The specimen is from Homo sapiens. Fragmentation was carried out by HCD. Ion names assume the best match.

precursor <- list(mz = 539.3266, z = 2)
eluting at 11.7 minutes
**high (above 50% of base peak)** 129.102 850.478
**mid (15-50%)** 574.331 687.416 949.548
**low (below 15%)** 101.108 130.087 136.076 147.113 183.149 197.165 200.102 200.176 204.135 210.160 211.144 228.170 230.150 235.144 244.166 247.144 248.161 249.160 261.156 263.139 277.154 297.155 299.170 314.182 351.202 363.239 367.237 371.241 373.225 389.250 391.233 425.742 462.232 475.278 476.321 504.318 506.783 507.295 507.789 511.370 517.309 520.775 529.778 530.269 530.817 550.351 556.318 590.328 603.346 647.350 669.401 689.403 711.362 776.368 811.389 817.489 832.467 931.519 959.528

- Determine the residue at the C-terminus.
  K (lysine).

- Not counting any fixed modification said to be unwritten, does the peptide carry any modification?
  None to report.

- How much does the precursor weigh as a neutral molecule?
  1076.639 Da, i.e. (m/z − 1.00728) × 2.

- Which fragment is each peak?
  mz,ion
147.113,y1
204.135,y2
261.156,y3
389.250,y4
517.309,y5
574.331,y6
687.416,y7
850.478,y8
425.742,y8²⁺
949.548,y9
475.278,y9²⁺
228.170,b2
391.233,b3
504.318,b4
689.403,b6
817.489,b7
129.102,y1-H2O
130.087,y1-NH3
371.241,y4-H2O
210.160,b2-H2O
211.144,b2-NH3
373.225,b3-H2O
101.108,a1
200.176,a2
363.239,a3
476.321,a4
530.817,p-NH3²⁺
235.144,int VY-CO
249.160,int YL-CO
263.139,int VY
277.154,int YL
299.170,int LGQ
314.182,int GQK
462.232,int YLGQ
136.076,imm(Y)

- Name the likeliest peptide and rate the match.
  KVYLGQKGGK, probability 99%

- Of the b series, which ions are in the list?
  b2, b3, b4, b6 and b7.

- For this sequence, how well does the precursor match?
  m/z (calc) = 539.3244; error = +4.1 ppm.

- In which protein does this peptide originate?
  Serine/threonine-protein kinase greatwall (MASTL, Q96GX5), residues 48 to 57.

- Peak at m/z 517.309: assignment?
  mz=517.309; ion=y5; description=the last 5 residues (QKGGK), charge 1+